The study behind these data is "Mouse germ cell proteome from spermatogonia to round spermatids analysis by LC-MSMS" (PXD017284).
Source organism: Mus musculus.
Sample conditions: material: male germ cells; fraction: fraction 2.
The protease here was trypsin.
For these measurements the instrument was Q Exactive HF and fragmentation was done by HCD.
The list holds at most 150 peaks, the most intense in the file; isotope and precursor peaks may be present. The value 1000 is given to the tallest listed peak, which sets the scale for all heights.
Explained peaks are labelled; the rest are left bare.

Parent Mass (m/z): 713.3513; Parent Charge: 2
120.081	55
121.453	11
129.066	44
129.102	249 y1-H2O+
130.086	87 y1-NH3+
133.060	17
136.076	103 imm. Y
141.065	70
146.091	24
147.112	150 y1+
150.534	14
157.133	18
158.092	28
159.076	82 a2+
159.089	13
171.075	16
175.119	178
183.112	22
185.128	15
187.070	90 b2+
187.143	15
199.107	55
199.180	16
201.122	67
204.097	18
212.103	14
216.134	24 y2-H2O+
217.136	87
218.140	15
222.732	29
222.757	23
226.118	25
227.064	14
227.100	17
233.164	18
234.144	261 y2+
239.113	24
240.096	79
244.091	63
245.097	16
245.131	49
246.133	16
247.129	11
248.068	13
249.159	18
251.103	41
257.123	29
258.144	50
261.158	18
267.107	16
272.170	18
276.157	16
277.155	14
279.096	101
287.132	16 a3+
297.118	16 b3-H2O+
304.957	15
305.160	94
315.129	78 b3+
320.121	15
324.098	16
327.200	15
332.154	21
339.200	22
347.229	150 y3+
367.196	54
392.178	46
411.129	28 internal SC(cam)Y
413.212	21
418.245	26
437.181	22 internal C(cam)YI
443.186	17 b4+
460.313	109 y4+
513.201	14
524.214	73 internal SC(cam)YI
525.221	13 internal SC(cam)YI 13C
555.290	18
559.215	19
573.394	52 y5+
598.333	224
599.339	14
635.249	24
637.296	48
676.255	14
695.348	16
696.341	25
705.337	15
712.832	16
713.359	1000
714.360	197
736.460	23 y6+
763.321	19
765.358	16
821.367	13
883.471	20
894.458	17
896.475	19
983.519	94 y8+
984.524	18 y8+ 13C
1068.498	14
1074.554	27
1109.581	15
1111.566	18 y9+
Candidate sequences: {"ADQQSC(cam)YIIISK": "99%"}
Mass error: -6.3 ppm
Bond coverage: 9 of 11
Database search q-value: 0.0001
Observed mass: 1424.688 Da
Residues the ladder does not order: A1-D2, S5-C6